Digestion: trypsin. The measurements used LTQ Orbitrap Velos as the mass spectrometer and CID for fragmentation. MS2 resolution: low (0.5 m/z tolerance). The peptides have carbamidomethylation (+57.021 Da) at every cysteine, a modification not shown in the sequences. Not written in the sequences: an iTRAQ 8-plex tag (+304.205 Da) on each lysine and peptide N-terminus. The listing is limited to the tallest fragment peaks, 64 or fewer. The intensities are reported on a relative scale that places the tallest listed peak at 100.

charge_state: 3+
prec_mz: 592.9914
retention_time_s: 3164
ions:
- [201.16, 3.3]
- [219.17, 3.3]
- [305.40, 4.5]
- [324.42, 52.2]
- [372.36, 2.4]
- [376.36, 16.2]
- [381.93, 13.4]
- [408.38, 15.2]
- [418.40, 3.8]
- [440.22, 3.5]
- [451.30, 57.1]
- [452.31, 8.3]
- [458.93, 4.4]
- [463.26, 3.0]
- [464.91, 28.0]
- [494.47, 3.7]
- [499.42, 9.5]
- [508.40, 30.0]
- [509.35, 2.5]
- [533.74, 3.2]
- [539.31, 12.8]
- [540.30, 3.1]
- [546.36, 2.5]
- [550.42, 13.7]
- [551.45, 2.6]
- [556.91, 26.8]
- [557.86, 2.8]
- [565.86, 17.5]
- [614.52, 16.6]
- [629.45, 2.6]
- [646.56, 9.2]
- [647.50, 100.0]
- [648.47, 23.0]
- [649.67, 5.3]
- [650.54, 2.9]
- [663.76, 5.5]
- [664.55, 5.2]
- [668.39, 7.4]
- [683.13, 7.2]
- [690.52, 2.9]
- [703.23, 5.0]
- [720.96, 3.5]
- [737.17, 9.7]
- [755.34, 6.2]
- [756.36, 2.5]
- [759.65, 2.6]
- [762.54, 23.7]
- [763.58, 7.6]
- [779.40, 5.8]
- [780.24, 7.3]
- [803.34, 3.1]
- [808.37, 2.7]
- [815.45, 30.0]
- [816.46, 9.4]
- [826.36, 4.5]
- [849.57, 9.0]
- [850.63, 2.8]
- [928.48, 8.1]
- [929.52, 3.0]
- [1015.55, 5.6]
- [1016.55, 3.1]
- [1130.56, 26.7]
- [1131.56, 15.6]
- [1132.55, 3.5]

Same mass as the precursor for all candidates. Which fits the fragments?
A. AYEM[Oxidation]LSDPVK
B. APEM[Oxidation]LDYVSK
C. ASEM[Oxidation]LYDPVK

The answer is A, AYEM[Oxidation]LSDPVK.

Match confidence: 0.99
Identified fragments: 324.42 -> y3 2+, 376.36 -> b1, 381.93 -> y4 2+, 408.38 -> b4 2+, 451.30 -> y1, 452.31 -> y1 iso1, 464.91 -> b5 2+, 499.42 -> b6-H2O 2+, 508.40 -> b6 2+, 539.31 -> b2, 540.30 -> b2 iso1, 550.42 -> y2, 551.45 -> y2 iso1, 556.91 -> b7-H2O 2+, 565.86 -> b7 2+, 614.52 -> b8 2+, 629.45 -> y3-H2O, 647.50 -> y3, 648.47 -> y3 iso1, 668.39 -> b3, 762.54 -> y4, 763.58 -> y4 iso1, 815.45 -> b4, 816.46 -> b4 iso1, 849.57 -> y5, 850.63 -> y5 iso1, 928.48 -> b5, 929.52 -> b5 iso1, 1015.55 -> b6, 1016.55 -> b6 iso1, 1130.56 -> b7, 1131.56 -> b7 iso1